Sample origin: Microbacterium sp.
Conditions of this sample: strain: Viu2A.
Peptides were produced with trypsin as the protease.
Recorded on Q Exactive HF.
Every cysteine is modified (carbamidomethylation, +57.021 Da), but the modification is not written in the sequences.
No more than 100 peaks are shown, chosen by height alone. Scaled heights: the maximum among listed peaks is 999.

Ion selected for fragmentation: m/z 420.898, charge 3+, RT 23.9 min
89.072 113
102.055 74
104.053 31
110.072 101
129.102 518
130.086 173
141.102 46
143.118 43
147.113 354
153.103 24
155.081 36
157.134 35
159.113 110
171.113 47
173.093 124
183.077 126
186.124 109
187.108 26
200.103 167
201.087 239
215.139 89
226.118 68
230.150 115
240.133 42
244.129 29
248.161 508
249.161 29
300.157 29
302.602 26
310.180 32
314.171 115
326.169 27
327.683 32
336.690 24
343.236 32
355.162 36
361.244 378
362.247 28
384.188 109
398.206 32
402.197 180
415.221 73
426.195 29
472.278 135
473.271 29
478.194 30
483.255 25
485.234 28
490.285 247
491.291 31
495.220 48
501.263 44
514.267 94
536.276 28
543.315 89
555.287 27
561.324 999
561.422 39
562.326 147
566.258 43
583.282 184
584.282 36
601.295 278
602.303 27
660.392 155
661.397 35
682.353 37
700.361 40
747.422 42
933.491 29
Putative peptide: AQKDASVAELTK (confidence 0.99)
Molecular formula: C53H93N15O20
Calculated monoisotopic mass: 1259.6721 Da
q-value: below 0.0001
Neutral mass: 1259.672 Da
Residues the ladder does not order: A1-Q2, D4-A5
Fragment ions: 102.055 immonium E; 129.102 y1-H2O; 130.086 y1-NH3; 143.118 int(VA-CO); 147.113 y1; 159.113 int(SV-CO); 171.113 int(VA); 173.093 int(AE-CO); 183.077 b2-NH3; 187.108 int(SV); 200.103 b2; 201.087 int(AE); 215.139 int(LT); 230.150 y2-H2O; 244.129 int(KD); 248.161 y2; 249.161 y2 isotope; 300.157 int(VAE); 314.171 int(AEL); 343.236 y3-H2O; 361.244 y3; 362.247 y3 isotope; 402.197 int(KDAS); 415.221 precursor-NH3+++; 426.195 b4-NH3; 472.278 y4-H2O; 490.285 y4; 491.291 y4 isotope; 514.267 b5; 543.315 y5-H2O; 561.324 y5; 562.326 y5 isotope; 583.282 b6-H2O; 584.282 b6-H2O isotope; 601.295 b6; 602.303 b6 isotope; 660.392 y6; 661.397 y6 isotope; 682.353 b7-H2O; 700.361 b7; 747.422 y7; 933.491 y9